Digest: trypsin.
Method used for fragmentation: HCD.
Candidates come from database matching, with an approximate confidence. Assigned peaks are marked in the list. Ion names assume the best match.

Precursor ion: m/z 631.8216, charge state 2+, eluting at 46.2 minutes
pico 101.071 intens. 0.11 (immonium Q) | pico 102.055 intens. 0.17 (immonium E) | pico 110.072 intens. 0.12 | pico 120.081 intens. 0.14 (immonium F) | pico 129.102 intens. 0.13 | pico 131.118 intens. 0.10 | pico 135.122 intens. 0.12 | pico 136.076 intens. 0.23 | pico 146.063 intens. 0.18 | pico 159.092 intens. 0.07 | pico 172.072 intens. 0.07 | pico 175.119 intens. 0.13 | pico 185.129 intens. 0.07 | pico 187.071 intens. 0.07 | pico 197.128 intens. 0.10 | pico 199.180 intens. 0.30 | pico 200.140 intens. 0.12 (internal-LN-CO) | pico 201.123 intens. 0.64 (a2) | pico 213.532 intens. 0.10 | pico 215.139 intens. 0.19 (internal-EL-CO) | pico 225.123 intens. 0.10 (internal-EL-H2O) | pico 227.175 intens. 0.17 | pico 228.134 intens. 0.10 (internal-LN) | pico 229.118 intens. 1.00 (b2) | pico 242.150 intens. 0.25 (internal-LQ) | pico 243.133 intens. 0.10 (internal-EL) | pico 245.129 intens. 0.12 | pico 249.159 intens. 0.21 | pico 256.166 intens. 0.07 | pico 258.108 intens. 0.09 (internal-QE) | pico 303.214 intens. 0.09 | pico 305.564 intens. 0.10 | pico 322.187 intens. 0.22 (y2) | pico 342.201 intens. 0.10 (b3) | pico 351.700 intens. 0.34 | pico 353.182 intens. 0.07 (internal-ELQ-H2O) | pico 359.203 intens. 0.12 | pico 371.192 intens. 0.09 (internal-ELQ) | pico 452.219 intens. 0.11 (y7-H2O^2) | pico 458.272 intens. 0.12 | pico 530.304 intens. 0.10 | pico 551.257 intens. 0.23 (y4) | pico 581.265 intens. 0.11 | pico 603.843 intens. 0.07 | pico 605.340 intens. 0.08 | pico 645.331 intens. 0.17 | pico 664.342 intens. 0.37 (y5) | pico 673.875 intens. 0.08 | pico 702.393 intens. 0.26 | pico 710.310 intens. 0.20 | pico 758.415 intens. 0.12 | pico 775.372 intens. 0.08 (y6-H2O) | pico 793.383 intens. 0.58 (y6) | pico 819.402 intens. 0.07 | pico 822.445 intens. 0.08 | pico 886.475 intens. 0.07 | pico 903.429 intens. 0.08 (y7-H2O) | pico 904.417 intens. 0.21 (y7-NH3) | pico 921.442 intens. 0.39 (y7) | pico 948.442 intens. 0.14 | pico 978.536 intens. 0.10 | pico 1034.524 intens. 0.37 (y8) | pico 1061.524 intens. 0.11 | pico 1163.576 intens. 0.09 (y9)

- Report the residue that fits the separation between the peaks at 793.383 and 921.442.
  The separation is 128.059, consistent with glutamine (Q) at residue mass 128.059.

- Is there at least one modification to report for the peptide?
  No, there is none to report.

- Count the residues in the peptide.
  Residue count: 10.

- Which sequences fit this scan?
  VELQELNDRF [confident, 99%]

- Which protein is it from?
  Vimentin (Vim, P20152), residues 105 to 114 (other genes whose proteins hold it: 1).